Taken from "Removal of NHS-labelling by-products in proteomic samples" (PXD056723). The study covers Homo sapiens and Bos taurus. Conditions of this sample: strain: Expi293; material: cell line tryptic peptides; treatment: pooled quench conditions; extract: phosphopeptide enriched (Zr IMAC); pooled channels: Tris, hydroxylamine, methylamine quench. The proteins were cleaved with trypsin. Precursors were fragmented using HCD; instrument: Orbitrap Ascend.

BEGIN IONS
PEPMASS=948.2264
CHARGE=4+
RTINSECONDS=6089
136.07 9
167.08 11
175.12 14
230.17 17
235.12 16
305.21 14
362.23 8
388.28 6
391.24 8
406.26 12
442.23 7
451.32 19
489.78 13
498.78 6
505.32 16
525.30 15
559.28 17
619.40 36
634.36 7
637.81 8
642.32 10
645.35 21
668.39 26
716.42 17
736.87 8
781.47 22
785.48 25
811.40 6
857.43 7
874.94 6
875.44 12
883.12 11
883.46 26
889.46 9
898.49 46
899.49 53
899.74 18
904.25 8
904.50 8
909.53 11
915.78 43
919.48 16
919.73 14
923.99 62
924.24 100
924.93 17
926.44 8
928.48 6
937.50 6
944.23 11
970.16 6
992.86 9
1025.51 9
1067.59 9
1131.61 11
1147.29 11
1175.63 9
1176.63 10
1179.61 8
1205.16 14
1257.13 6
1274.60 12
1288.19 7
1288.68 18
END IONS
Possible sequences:
1. (tmtpro)-TVYLQSALSSSTSAEK(tmtpro)FPS(ph)PHPS(ph)PAK(tmtpro): strong, 90%
Molecular formula: C145[13C]21H266N34[15N]6O55P2
Share of listed intensity explained: 30%
Cleavages seen: 12 of 25
Protein match: Etoposide-induced protein 2.4 homolog (EI24, O14681)
Residues: 308-333
Species: Homo sapiens
Order not fixed by the main ion series: S6-A7, L8-K16, P18-S19, P20-H21, P22-S23, P24-A25
Peak identities: 451.32: y1; 619.40: y3; 883.46: y5; 442.23: y5++; 559.28: y7++; 406.26: b1; 505.32: b2; 668.39: b3; 781.47: b4; 909.53: b5; 1067.59: b7; 1131.61: b16++; 1205.16: b17++; 785.48: y5-H3PO4; 642.32: y9-H3PO4++; 1288.19: b19-H3PO4++; 136.07: Y immonium; 305.21: tag ion; 1288.68: b19-H3PO4++ isotope